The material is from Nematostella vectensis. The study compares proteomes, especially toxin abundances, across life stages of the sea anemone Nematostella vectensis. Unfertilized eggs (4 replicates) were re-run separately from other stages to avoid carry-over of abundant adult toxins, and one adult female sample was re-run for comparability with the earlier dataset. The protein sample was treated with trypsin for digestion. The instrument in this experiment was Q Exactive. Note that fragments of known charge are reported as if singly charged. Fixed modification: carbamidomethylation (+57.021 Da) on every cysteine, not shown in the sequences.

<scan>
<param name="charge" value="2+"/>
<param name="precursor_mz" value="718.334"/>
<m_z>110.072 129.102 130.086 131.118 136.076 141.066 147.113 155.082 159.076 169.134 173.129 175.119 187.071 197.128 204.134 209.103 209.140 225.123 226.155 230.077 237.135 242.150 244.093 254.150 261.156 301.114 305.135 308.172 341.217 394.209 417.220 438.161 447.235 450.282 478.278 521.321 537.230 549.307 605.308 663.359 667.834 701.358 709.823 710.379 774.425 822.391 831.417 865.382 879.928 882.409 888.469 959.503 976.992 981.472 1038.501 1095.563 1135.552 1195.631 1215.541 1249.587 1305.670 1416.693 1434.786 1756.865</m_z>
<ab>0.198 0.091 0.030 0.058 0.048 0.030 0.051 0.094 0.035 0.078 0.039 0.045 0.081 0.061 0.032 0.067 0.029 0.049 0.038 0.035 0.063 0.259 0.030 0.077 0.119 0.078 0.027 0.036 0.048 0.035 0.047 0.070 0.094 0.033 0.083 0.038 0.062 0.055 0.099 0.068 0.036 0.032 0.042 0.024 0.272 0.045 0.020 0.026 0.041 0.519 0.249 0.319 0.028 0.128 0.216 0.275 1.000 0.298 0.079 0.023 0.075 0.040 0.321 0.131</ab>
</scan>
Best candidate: ADNPGVYNGTWGGK (0.99)
Chemical formula: C63H90N18O21
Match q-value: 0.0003
Protein match: aldehyde dehydrogenase (NAD(+)) (NEMVEDRAFT_v1g175287, A7SXC6)
Species: Nematostella vectensis
Observed mass: 1434.653 Da
Order not fixed by the main ion series: A1-D2, Y7-N8, G9-T10
Fragment assignments: y1 +K = 147.113 | y2 +G = 204.134 | y3 +G = 261.156 | y4 +W = 447.235 | y6 +GT = 605.308 | y8 +YN = 882.409 | y9 +V = 981.472 | y10 +G = 1038.501 | y11 +P = 1135.552 | y12 +N = 1249.587 | b2 +AD = 187.071 | b3 +N = 301.114 | y1-H2O = 129.102 | y1-NH3 = 130.086 | y8-NH3 = 865.382 | b5-NH3 = 438.161 | b6-NH3 = 537.230 | a2 = 159.076 | prec-NH3^2 = 709.823 | internal PG = 155.082 | internal DN = 230.077 | internal PGV = 254.150 | imm(Y) = 136.076